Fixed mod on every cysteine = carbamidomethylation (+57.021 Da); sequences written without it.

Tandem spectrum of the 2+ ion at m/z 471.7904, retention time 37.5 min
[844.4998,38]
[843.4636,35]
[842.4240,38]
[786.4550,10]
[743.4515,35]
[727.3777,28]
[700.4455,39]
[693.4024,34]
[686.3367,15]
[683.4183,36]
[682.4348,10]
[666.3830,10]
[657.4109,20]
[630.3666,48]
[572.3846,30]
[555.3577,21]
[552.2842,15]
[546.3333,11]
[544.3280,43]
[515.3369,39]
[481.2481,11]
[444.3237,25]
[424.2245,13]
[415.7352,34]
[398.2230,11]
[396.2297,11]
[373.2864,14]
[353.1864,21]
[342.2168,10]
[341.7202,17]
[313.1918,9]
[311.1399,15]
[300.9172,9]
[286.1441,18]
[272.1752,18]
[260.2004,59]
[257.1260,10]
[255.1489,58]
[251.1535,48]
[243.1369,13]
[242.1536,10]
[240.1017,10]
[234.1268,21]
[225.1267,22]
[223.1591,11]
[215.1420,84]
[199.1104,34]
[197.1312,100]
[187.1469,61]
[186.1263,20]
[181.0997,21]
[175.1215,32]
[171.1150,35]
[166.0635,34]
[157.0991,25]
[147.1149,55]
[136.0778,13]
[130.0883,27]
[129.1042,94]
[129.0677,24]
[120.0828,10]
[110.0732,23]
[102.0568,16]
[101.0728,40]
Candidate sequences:
1. EIQQAILK | 99%
Modifications: none; Chemical formula: C42H75N11O13; Calculated mass: 941.5546 Da; Error: +12.4 ppm; Intensity explained: 36%; Cleavages seen: 6 of 7; Observed mass: 941.566 Da; Residues whose order the peaks leave open: E1-I2
Peak annotations: 129.10 = y1-H2O; 215.14 = a2; 260.20 = y2; 147.11 = y1; 101.07 = immonium Q; 700.45 = y6; 683.42 = y6-NH3; 572.38 = y5; 130.09 = y1-NH3; 444.32 = y4; 225.13 = b2-H2O; 353.19 = b3-H2O; 555.36 = y5-NH3; 102.06 = a1; 552.28 = b5-H2O; 373.29 = y3; 243.14 = b2; 481.25 = b4-H2O; 342.22 = y6-NH3(2+); 313.19 = int. QAI
Probably mixed in: VGELAANIR (2+), giving 157.10 = b2; 175.12 = y1; 286.14 = b3; 544.33 = y5; 657.41 = y6; 786.46 = y7

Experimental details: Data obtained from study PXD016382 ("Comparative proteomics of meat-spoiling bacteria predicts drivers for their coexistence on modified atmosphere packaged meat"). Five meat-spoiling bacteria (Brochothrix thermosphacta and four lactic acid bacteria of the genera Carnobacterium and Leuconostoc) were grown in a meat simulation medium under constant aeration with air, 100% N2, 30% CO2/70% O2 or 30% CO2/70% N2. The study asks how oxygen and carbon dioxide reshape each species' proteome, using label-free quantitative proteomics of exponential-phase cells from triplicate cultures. Sample conditions: material: bacterial cells; medium: meat simulation medium; time: exponential growth phase. Digestion was done with trypsin. Spectra from Q Exactive HF-X, fragmentation method HCD.